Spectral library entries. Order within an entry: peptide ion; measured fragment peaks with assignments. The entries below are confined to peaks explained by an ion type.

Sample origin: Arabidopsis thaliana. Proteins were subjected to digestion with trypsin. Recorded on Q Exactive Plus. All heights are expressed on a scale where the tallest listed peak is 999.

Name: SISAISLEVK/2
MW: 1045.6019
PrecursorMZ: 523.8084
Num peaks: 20
84.045 39 E-H2O immonium
84.081 99 K-NH3 immonium
86.097 475 L/I immonium
102.055 42 E immonium
129.102 109 y1-H2O
130.086 44 y1-NH3
147.112 78 y1
159.076 37 int(SA)
173.128 999 a2
183.112 34 b2-H2O
201.123 272 b2
246.181 56 y2
270.144 37 b3-H2O
341.179 62 b4-H2O
359.194 31 b4
375.224 37 y3
575.339 103 y5
688.424 89 y6
759.460 53 y7
846.491 384 y8
Confidence: confident

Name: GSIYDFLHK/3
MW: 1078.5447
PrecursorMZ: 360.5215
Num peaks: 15
84.081 152 K-NH3 immonium
86.097 999 L/I immonium
110.071 300 H immonium
117.065 81 a2
120.081 265 F immonium
129.102 77 y1-H2O
130.086 103 y1-NH3
136.075 648 Y immonium
145.060 77 b2
147.112 117 y1
284.172 175 y2
411.710 91 y6++
544.320 136 y4
659.346 136 y5
822.412 107 y6
Confidence: confident

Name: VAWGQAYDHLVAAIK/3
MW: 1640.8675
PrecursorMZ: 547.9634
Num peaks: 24
129.102 368 y1-H2O
130.086 257 y1-NH3
136.075 237 Y immonium
143.118 660 a2
147.113 414 y1
159.091 999 W immonium
171.113 480 b2
186.087 154 int(GQ)
230.128 125 int(AW-CO)
257.125 88 int(GQA)
258.124 134 int(AW)
260.196 153 y2
331.232 111 y3
372.165 80 int(WGQ)
402.271 145 y4
501.338 98 y5
550.808 104 y10++
606.330 98 y11-NH3++
614.421 86 y6
643.346 330 y12++
751.479 86 y7
866.511 138 y8
1029.571 178 y9
1100.615 180 y10
Confidence: confident

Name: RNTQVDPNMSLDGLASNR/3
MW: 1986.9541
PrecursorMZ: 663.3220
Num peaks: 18
173.129 683 int(SL-CO)
175.119 162 y1
201.123 276 int(SL)
212.103 257 int(PN)
216.098 112 int(NT)
376.194 180 y3
447.232 364 y4
500.257 99 b4
571.332 100 a5
599.328 214 b5
600.309 112 y6-NH3
617.336 605 y6
714.353 999 b6
732.364 687 y7
845.445 299 y8
925.450 420 b8
932.475 350 y9
1063.531 116 y10
Confidence: fairly confident